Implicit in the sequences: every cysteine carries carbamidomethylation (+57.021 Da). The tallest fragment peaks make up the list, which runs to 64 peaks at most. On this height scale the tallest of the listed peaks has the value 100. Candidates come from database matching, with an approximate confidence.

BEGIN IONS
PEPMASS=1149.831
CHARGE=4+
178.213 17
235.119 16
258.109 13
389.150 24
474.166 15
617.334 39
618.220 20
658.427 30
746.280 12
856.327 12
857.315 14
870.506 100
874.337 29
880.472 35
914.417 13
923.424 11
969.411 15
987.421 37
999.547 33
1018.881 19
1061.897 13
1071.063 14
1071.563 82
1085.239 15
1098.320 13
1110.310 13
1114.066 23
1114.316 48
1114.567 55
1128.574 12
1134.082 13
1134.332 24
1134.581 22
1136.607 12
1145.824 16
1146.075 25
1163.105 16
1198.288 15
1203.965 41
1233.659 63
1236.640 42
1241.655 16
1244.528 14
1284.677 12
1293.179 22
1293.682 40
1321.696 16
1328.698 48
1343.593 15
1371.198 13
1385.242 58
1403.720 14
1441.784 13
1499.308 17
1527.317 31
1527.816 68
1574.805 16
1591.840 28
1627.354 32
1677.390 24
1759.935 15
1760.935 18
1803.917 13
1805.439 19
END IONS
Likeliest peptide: SGPM[Oxidation]GGDQQIGAEVAEGNILAIFFFRDPLTSQPHEPDVSALIR, probability 99%
Modified residues: oxidation on M4; Order not shown by the fragments: S1-M4, G5-D7, G11-E13, G17-N18, F24-D27, P28-Q32, P36-D37, V38-R43
Explained peaks: {"y6": 658.427, "y8": 870.506, "y9": 999.547, "y10": 1136.607, "y11": 1233.659, "y11 2+": 617.334, "y16": 1759.935, "y16 2+": 880.472, "y20 2+": 1163.105, "y21 2+": 1236.640, "y22 2+": 1293.179, "y23 2+": 1328.698, "y24 2+": 1385.242, "y25 2+": 1441.784, "y27 2+": 1527.317, "y28 2+": 1591.840, "y29 2+": 1627.354, "y29 3+": 1085.239, "y33 2+": 1805.439, "y33 3+": 1203.965, "y34 3+": 1241.655, "b4": 389.150, "b7": 618.220, "b8": 746.280, "b9": 874.337, "b10": 987.421, "b13": 1244.528, "b14": 1343.593, "y22-NH3 2+": 1284.677, "b9-H2O": 856.327, "b9-NH3": 857.315, "b10-CH4SO": 923.424, "b10-H2O": 969.411, "internal-PH": 235.119, "internal-GAE": 258.109, "internal-PM[Oxidation]GGD": 474.166, "y22 2+ M+1": 1293.682, "y27 2+ M+1": 1527.816, "y16 M+1": 1760.935}

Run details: The biological material was derived from Borreliella burgdorferi. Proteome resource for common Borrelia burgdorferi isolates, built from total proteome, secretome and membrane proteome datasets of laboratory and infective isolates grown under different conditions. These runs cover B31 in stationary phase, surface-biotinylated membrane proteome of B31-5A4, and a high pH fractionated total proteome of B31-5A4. Recorded for this sample: run type: fraction series; strain: B31-5A4; extract: total proteome, high pH reversed-phase fractionation; fraction: fraction 9.